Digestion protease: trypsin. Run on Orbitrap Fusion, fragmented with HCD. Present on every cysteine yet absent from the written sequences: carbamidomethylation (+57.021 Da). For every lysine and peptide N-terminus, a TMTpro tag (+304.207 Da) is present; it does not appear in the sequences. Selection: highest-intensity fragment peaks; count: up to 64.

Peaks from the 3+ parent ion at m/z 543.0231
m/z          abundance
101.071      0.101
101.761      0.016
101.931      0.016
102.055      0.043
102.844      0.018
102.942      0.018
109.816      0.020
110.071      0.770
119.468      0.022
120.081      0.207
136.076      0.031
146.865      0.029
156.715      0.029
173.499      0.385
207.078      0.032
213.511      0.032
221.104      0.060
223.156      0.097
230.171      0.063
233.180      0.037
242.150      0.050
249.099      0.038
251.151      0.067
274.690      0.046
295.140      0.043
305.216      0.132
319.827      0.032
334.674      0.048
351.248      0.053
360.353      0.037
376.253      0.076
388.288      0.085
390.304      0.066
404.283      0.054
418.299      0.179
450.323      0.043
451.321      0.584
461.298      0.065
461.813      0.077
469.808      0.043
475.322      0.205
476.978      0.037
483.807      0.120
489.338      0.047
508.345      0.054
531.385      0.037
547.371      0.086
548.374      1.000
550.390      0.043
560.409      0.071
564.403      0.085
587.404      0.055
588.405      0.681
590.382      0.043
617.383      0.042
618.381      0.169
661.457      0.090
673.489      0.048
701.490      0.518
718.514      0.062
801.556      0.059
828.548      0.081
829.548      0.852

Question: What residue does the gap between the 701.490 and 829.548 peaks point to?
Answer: Delta = 128.058; match: glutamine (Q) (residue mass 128.059).

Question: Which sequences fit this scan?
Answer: IGLIQHLPK 99%

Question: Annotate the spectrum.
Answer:
- y1, 451.321
- y2, 548.374
- y2^2+, 274.690
- y3, 661.457
- b1, 418.299
- b2, 475.322
- b3, 588.405
- b4, 701.490
- b5, 829.548
- b6^2+, 483.807
- a1, 390.304
- a3, 560.409
- a5, 801.556
- internal HL-CO, 223.156
- internal IQ, 242.150
- internal HL, 251.151
- Imm-Q, 101.071
- Imm-H, 110.071
- whole tag, 305.216

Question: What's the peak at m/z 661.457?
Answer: m/z 661.457 is labelled y3, which refers to the last 3 residues (LPK), charge 1+.

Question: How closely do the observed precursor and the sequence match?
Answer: Compared with the calculated m/z (543.0232), the error amounts to -0.2 ppm.

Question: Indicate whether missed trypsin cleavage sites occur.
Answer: No missed sites.